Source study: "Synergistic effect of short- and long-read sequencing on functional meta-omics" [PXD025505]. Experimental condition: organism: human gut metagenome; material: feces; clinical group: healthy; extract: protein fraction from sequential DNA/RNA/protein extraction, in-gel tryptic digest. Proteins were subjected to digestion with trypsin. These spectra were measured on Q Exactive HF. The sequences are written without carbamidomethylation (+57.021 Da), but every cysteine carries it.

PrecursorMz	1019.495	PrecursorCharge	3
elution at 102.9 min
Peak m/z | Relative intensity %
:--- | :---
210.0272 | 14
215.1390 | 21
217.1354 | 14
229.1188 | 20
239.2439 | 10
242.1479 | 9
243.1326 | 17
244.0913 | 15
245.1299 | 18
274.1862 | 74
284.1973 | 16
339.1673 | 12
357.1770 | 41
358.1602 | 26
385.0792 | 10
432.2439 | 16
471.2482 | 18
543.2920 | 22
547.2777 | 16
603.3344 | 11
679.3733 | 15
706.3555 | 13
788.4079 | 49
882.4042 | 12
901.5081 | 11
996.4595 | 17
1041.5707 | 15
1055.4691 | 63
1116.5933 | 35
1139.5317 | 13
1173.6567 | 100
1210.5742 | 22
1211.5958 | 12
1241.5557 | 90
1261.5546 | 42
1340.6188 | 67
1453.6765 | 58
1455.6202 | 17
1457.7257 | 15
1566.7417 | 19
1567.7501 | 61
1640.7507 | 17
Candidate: ELLSAYEFDGDNTPFIQGSALGALN[Deamidated]GVEK [75%] or something else [25%]
Assigned peaks: 788.4079 [y8], 1116.5933 [y12], 215.1390 [a2], 1455.6202 [b13], 243.1326 [b2], 432.2439 [y4], 547.2777 [y5], 679.3733 [y14++], 1041.5707 [y11-H2O], 901.5081 [y9]